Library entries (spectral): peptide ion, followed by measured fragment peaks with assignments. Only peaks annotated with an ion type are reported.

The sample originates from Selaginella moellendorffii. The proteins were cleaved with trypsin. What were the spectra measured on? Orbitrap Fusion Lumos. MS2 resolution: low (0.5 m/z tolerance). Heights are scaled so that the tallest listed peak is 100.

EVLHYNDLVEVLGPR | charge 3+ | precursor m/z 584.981
329.3;47 = y3, 479.5;12 = b4, 493.2;12 = b8^2, 541.4;11 = y5, 542.5;15 = b9^2, 607.2;19 = b10^2,
656.6;81 = b11^2, 670.5;24 = y6, 671.6;6 = y6 13C, 713.2;100 = b12^2, 741.6;10 = b13^2, 756.5;7 = b6,
1083.8;8 = b9
Confidence: 99%